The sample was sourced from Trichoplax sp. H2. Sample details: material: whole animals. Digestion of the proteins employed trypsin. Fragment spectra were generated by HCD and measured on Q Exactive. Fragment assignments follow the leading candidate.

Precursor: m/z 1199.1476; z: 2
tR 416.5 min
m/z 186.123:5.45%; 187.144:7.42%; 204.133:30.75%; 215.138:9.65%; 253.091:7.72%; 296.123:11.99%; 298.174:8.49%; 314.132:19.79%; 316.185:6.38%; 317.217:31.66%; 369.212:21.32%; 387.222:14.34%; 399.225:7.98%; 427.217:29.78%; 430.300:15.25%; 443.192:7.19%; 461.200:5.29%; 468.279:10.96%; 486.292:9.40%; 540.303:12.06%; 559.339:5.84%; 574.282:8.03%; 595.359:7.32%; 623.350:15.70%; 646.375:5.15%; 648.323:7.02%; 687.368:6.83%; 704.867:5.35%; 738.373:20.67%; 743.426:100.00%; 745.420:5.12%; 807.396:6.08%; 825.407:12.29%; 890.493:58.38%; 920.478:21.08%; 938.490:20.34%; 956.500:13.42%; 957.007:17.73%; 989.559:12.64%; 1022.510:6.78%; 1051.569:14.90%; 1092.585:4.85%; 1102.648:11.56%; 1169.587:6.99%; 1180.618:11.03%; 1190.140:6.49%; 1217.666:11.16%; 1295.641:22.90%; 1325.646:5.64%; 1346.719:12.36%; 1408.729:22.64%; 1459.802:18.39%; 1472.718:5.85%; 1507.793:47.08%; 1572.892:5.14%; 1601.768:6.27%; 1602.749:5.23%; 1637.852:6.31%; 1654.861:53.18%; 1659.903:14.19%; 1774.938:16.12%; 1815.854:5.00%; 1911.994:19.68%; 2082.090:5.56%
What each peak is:
ion	m/z
y7	743.426
y8	890.493
b15	1654.861
b14	1507.793
y3	317.217
y2	204.133
internal PSEI	427.217
b12	1295.641
b13	1408.729
b4-H2O	369.212
b9-H2O	920.478
b7	738.373
b9	938.490
internal PSE	314.132
y17	1911.994
y13	1459.802
y17^2 iso1	957.007
y16	1774.938
b6	623.350
y4	430.300
b10	1051.569
b4	387.222
y15	1659.903
y17^2	956.500
y9	989.559
y12	1346.719
b8	825.407
internal PSEII	540.303
internal PSE-H2O	296.123
y10	1102.648
y11	1217.666
b11	1180.618
b5-H2O	468.279
b2	215.138
b5	486.292
b3-H2O	298.174
internal HD	253.091
a2	187.144
b12^2	648.323
parent-H2O^2	1190.140
b3	316.185
b8-H2O	807.396
y5	559.339
y19	2082.090
y2-H2O	186.123
b13^2	704.867
internal FPSE	461.200
y6	646.375
y14	1572.892
Top candidate: TLTAVHDSILEDLVFPSEIIGK [confident, 99%]
Modifications: none | Molecular formula: C109H177N25O35 | Error: -1.4 ppm | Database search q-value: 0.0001 | Protein: 40S ribosomal protein S7 (TRIADDRAFT_63335, B3S2P5) | Protein positions: 119-140 | Measured neutral mass: 2396.281 Da | Order taken from the database: T1-L2, G21-K22